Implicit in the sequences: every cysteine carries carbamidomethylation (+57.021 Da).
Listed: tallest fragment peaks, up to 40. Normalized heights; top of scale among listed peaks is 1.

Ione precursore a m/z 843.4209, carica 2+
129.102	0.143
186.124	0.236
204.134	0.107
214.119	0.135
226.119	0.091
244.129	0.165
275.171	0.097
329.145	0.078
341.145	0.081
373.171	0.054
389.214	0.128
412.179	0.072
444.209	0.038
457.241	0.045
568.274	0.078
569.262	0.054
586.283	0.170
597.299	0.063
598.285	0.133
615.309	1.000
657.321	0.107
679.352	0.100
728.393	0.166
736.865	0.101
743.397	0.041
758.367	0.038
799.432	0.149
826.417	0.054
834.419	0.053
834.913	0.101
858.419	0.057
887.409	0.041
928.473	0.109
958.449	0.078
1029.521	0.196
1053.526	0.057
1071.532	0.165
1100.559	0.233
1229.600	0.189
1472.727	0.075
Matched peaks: 204.13 -> y2; 275.17 -> y3; 389.21 -> y4; 615.31 -> y6; 728.39 -> y7; 799.43 -> y8; 928.47 -> y9; 1029.52 -> y10; 1100.56 -> y11; 1229.60 -> y12; 679.35 -> y13++; 1472.73 -> y14; 736.87 -> y14++; 214.12 -> b2; 329.15 -> b3; 457.24 -> b4; 586.28 -> b5; 657.32 -> b6; 758.37 -> b7; 887.41 -> b8; 444.21 -> b8++; 958.45 -> b9; 1071.53 -> b10; 129.10 -> y1-H2O; 597.30 -> y6-H2O; 598.29 -> y6-NH3; 568.27 -> b5-H2O; 569.26 -> b5-NH3; 1053.53 -> b10-H2O; 186.12 -> a2; 834.42 -> parent-H2O++; 834.91 -> parent-NH3++; 244.13 -> int(DK); 341.15 -> int(PEN); 373.17 -> int(DKE)
Leading candidate: NVDKEATEALPENAGK (firm, 99%)
Molecular formula: C70H116N20O28 | Protein match: Uncharacterized protein (PBR_0434, D8DUF4) | Location: 307-322 | Order not shown by the fragments: N1-V2, P11-E12, G15-K16

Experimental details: Sample source (organism): Segatella baroniae B14. Conditions of this sample: strain: B14; material: cells; medium: M2-B. For digestion, trypsin was used. Peptides were fragmented with HCD and the spectra were recorded on Q Exactive HF.